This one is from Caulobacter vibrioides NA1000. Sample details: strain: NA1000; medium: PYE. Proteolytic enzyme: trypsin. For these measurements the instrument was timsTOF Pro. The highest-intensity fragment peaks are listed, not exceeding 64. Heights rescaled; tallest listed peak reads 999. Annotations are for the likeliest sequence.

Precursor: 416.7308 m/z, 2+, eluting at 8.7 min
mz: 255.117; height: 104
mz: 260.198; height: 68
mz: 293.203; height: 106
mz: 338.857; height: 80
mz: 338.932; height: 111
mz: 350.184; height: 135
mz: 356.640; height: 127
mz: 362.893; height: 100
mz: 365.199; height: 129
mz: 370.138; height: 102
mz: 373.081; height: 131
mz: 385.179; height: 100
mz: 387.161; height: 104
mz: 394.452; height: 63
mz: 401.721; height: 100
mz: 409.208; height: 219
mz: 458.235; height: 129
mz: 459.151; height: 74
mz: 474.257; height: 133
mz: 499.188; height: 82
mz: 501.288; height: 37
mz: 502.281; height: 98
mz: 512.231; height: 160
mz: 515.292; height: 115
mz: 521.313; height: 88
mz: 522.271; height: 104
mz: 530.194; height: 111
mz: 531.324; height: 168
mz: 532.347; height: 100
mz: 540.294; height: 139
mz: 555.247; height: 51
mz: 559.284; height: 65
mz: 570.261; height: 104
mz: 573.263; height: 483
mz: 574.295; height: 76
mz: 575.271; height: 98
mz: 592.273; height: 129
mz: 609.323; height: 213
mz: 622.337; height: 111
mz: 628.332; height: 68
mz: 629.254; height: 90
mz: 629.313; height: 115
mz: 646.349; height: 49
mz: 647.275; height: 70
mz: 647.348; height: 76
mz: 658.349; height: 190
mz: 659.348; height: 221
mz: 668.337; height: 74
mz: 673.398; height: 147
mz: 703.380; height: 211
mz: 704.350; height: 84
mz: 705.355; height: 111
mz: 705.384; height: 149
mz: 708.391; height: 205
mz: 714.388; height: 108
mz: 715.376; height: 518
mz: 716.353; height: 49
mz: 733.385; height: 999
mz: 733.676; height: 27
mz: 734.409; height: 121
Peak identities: 733.385: y6, 715.376: y6-H2O, 573.263: b5, 531.324: y4, 458.235: b4, 387.161: int. DRD, 668.337: b6-H2O, 260.198: y2, 555.247: b5-H2O, 646.349: y5, 716.353: y6-NH3
Rank 1: VSDRDLK (very strong)
Modifications: none
Elemental formula: C34H61N11O13
Precursor error: +2.4 ppm
Intensity explained: 32%
Bond coverage: 5 of 6
Protein match: Cell elongation specific D,D-transpeptidase (CCNA_01615, A0A0H3C8J0)
Residues: 183-189
Species: Caulobacter vibrioides
Neutral mass: 831.447 Da